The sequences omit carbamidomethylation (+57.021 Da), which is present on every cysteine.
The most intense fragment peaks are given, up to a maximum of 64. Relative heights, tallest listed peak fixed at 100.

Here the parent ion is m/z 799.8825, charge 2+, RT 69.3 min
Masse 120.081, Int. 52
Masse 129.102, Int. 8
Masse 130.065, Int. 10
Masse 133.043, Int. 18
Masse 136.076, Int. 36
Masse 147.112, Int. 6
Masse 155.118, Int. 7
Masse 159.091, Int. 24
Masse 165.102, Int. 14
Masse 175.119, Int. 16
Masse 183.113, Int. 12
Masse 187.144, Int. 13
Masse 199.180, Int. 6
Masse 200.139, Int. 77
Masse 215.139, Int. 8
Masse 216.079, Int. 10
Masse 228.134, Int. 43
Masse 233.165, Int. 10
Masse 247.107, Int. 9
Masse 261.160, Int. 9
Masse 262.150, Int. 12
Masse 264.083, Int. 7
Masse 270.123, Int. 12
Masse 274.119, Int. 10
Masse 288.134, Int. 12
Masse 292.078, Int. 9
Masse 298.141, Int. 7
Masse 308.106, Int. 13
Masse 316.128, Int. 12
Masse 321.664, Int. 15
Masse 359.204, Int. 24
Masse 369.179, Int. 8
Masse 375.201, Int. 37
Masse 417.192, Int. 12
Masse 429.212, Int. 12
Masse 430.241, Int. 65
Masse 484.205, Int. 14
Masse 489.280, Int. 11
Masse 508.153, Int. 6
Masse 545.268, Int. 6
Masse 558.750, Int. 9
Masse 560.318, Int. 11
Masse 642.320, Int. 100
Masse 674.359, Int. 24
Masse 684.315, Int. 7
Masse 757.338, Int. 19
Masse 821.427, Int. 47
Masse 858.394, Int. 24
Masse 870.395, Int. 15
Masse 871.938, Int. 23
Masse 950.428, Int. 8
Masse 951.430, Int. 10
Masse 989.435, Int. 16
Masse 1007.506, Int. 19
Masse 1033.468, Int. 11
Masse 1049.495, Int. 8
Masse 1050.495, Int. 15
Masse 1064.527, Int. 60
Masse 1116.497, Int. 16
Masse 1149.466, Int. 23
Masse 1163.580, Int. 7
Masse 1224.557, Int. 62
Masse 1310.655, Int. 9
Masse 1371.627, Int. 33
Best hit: NLFCGWFNANLSR
Posterior probability: 99%
Modifications: only the fixed ones
Formula: C72H103N21O19S
Monoisotopic mass: 1597.7460 Da
Error: +2.8 ppm
Explained intensity: 46%
Cleavages seen: 10 of 12
Species: Psylliodes chrysocephalus
Measured neutral mass: 1597.750 Da
Stretches of unproven order: N1-L2, N10-L11
Fragment assignments: 120.081: immonium F, 133.043: immonium C(cam), 159.091: immonium W, 175.119: y1, 200.139: a2, 228.134: b2, 233.165: LF-CO internal, 261.160: LF internal, 262.150: y2, 308.106: FC internal, 375.201: b3, 489.280: y4, 560.318: y5, 674.359: y6, 821.427: y7, 1007.506: y8, 1064.527: y9, 1224.557: y10, 1371.627: y11

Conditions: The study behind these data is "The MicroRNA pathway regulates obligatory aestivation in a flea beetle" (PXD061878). Species of origin: Psylliodes chrysocephalus. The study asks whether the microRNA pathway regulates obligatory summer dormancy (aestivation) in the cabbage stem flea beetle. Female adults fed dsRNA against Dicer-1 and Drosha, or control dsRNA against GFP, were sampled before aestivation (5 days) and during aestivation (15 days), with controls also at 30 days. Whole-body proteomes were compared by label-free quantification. The sample: material: whole body, adult females (pool of 4). The protease used was trypsin. The instrument in this experiment was Q Exactive; ions were fragmented by HCD.